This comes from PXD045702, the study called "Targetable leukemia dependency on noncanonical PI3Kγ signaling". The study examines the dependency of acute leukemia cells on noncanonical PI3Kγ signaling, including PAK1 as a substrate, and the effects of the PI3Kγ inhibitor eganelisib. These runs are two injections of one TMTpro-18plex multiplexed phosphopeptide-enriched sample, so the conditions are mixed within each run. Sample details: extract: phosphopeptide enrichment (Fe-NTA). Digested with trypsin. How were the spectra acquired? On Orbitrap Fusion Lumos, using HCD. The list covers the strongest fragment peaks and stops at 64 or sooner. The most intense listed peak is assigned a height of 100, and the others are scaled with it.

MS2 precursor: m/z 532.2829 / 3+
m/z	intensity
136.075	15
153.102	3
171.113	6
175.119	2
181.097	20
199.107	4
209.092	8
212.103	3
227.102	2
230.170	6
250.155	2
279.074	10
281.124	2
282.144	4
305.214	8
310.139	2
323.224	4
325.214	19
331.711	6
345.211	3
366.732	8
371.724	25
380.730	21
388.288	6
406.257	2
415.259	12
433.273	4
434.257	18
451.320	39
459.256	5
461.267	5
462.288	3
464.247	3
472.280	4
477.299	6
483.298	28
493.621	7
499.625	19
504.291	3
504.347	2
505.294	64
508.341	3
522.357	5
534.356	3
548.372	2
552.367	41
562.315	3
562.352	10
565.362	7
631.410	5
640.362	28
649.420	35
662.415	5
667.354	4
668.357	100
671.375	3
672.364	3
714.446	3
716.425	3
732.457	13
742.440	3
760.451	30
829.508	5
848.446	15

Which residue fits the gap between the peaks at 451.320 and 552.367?
A residue mass of 101.048, that of threonine (T), matches the observed gap of 101.047.

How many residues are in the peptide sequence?
Number of residues: 8.

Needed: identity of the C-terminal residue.
Lysine [K].

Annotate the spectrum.
451.320: y1 +K[+304.2071], 552.367: y2 +T, 649.420: y3 +P, 325.214: y3(2+), 464.247: y5(2+) +PT[+79.9663], 434.257: b1 +[+304.2071]-E, 505.294: b2 +A, 668.357: b3 +Y, 534.356: y2-18, 631.410: y3-18, 732.457: y4-98, 366.732: y4-98(2+), 829.508: y5-98, 415.259: y5-98(2+), 848.446: b5-98, 406.257: a1, 477.299: a2, 640.362: a3, 499.625: precursor-98(3+), 171.113: internal-PT-28, 181.097: internal-PT-18, 199.107: internal-PT, 279.074: internal-PT[+79.9663], 136.075: imm(Y), 305.214: tag ion

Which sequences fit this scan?
[+304.2071]-EAYPT[+79.9663]PTK[+304.2071], 99%

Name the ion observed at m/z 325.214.
The peak at m/z 325.214 comes from y3(2+), that is, the last 3 residues (PTK), charge 2+.

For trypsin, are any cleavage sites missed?
Count: 0.

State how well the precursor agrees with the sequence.
m/z calculated: 532.2840. Resulting error: -2.0 ppm.

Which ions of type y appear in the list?
y1, y2, y3 and y5.